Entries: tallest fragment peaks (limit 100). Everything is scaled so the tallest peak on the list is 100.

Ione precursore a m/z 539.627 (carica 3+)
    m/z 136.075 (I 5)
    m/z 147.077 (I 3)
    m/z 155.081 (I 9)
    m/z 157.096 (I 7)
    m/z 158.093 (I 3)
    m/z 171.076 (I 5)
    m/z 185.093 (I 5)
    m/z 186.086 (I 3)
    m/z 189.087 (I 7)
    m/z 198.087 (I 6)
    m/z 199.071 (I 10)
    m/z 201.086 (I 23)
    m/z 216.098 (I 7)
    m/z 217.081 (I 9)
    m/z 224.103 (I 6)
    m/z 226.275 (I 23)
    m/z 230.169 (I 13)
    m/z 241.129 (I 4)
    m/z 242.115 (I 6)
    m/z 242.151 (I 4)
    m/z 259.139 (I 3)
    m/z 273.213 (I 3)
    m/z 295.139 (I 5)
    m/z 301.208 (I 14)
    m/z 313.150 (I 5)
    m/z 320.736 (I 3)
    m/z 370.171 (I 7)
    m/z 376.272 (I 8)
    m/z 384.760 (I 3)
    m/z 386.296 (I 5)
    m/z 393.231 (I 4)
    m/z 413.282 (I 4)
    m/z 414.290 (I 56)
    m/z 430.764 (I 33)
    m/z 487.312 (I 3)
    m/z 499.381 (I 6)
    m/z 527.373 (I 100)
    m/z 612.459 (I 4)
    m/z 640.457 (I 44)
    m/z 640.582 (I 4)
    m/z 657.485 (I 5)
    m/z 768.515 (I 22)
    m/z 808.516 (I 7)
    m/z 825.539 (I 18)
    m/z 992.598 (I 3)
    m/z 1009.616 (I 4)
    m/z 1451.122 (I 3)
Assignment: (tmt)-ALLLQGPSQSSSEA [0.99]
Modifications: a TMT 6/10/11-plex tag on the N-terminus | Elemental formula: C66[13C]4H118N17[15N]O25 | Theoretical neutral mass: 1615.8620 Da | Share of listed intensity explained: 79% | Neutral mass: 1615.859 Da | Residues whose order the peaks leave open: P7-S8, Q9-A14
Labelled peaks: 527.373 [b3], 414.290 [b2], 640.457 [b4], 201.086 [y2-H2O], 768.515 [b5], 825.539 [b6], 301.208 [b1], 230.169 [intact tag], 199.071 [int(SE-H2O)], 217.081 [int(SE)], 155.081 [int(GP)], 157.096 [int(PS-CO)], 189.087 [int(SE-CO)], 808.516 [b6-NH3], 370.171 [int(QGPS)], 216.098 [int(SQ)], 198.087 [int(SQ-H2O)], 242.115 [int(GPS)], 499.381 [a3], 224.103 [int(GPS-H2O)], 185.093 [int(PS)], 313.150 [int(PSQ)], 386.296 [a2], 295.139 [int(PSQ-H2O)], 242.151 [int(LQ)], 1009.616 [b8], 612.459 [a4], 992.598 [b8-NH3], 158.093 [int(QG-CO)], 273.213 [a1], 186.086 [int(QG)]

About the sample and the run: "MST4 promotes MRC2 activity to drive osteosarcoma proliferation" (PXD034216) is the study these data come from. Derived from Homo sapiens. The sample: strain: SaOS-2; material: osteosarcoma cells; tmt mix: MST4 overexpression and empty vector control, three replicates each. Digested with trypsin. Spectra were recorded on Orbitrap Fusion using HCD fragmentation.